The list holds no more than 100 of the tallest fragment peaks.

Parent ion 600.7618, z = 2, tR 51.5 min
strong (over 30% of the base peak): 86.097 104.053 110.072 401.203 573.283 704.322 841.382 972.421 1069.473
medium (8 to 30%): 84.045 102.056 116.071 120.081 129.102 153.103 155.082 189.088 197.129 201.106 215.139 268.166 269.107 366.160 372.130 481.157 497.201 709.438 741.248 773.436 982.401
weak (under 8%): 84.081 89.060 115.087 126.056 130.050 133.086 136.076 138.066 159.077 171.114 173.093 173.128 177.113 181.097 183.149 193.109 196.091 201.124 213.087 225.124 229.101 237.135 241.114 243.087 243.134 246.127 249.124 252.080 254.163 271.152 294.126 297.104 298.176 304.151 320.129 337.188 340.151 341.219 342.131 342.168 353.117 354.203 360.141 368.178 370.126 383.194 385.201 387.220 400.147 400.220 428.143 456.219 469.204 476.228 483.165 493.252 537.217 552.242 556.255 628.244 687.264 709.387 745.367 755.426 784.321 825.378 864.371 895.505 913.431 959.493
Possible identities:
1. MPMHMPRM[+15.9949]PG | 99%
Formula: C49H81N15O12S4
Precursor mass error: +1.5 ppm
Matched intensity: 51%
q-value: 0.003
Taxon: Homo sapiens
Residues whose order the peaks leave open: P9-G10
Peak assignments:
m/z 104.053: immonium M
m/z 110.072: immonium H
m/z 155.082: y2-H2O
m/z 173.093: y2
m/z 201.106: a2
m/z 229.101: b2
m/z 241.114: MH-CO internal
m/z 254.163: PR internal
m/z 269.107: MH internal
m/z 320.129: y3
m/z 342.131: b3-H2O
m/z 360.141: b3
m/z 366.160: PMH internal
m/z 385.201: MPR internal
m/z 400.147: MHM internal
m/z 469.204: a4
m/z 476.228: y4
m/z 497.201: b4
m/z 556.255: y5-NH3
m/z 573.283: y5
m/z 628.244: b5
m/z 704.322: y6
m/z 841.382: y7
m/z 864.371: b7-NH3
m/z 972.421: y8
m/z 1069.473: y9

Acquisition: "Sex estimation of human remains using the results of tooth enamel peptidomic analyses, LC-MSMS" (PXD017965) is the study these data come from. The sample was prepared from Homo sapiens. Sample conditions: material: tooth enamel (archaeological remains). No digest: the peptides were measured without adding a protease. Analysis was carried out on Q Exactive.